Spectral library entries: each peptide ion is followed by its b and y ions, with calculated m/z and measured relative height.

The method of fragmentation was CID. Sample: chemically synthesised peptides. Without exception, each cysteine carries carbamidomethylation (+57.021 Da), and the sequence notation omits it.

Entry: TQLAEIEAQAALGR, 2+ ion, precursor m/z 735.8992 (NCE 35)
230.114 15 b2
232.140 32 y2
343.198 20 b3
345.224 43 y3
408.222 1 y8^2+
414.235 12 b4
416.262 43 y4
487.299 47 y5
529.285 1 y10^2+
543.277 24 b5
564.804 1 y11^2+
615.357 41 y6
621.346 11 y12^2+
656.361 34 b6
685.375 2 y13^2+
686.394 61 y7
785.404 23 b7
815.437 100 y8
856.441 19 b8
928.521 75 y9
984.500 23 b9
1055.537 33 b10
1057.564 54 y10
1126.574 46 b11
1128.601 47 y11
1239.658 53 b12
1241.685 45 y12
1296.679 6 b13

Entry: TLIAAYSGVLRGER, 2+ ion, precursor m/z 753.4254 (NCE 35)
215.139 6 b2
304.162 3 y2
328.223 20 b3
361.183 31 y3
399.260 13 b4
437.249 11 y8^2+
470.297 11 b5
517.284 12 y4
518.780 10 y9^2+
554.299 11 y10^2+
573.338 9 b11^2+
589.817 29 y11^2+
630.368 19 y5
633.361 24 b6
646.359 59 y12^2+
666.370 14 b13^2+
702.902 13 y13^2+
720.393 34 b7
729.437 11 y6
777.414 5 b8
786.458 15 y7
873.490 21 y8
876.483 7 b9
989.567 3 b10
1036.553 21 y9
1107.591 14 y10
1145.668 34 b11
1178.628 18 y11
1202.689 4 b12
1291.712 5 y12
1331.732 100 b13

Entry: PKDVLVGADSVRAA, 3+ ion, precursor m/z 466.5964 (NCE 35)
159.100 1 y3^2+
161.092 3 y2
171.095 1 b3^2+
220.629 1 b4^2+
226.155 2 b2
252.150 4 y5^2+
277.171 4 b5^2+
309.664 9 y6^2+
317.193 27 y3
326.705 28 b6^2+
341.182 15 b3
345.182 5 y7^2+
355.216 4 b7^2+
373.693 27 y8^2+
390.734 21 b8^2+
416.262 38 y4
423.227 33 y9^2+
440.250 9 b4
448.248 85 b9^2+
479.769 2 y10^2+
491.764 16 b10^2+
503.294 57 y5
529.304 2 y11^2+
541.298 11 b11^2+
553.334 18 b5
618.321 100 y6
619.349 48 b12^2+
650.865 1 y13^2+
652.403 61 b6
654.867 10 b13^2+
689.358 13 y7
709.424 8 b7
746.379 45 y8
780.461 8 b8
845.448 2 y9
895.488 2 b9
982.520 2 b10